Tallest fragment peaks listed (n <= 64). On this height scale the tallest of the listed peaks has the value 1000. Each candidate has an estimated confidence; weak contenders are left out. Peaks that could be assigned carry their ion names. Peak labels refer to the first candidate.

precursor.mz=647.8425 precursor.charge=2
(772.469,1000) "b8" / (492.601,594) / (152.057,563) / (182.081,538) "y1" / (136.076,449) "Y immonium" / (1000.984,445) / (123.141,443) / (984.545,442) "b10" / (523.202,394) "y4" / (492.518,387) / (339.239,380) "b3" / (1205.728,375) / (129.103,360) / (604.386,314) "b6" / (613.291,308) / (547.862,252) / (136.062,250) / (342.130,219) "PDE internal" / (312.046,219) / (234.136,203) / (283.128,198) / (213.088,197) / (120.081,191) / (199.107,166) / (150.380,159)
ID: KPLPPAPAPDEY - probable
Modifications: none; Molecular formula: C61H91N13O18; Theoretical neutral mass: 1293.6605 Da; Matched intensity: 41%; Bonds covered: 5 of 11; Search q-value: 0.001; Protein match: Splicing factor 3A subunit 1 (SF3A1, Q15459); Position in protein: 399-410; Measured neutral mass: 1293.670 Da

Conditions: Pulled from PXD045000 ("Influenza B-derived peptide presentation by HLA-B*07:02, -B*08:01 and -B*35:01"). The sample was sourced from Homo sapiens. The sample: strain: C1R.B*35:01; material: B-lymphoblastoid cells; genotype: transfected with HLA-B*35:01; treatment: uninfected; extract: HLA class I peptides immunopurified with W6/32 antibody; fraction: pool 2. Enzyme field: none; sample not digested. MS instrument: Q Exactive.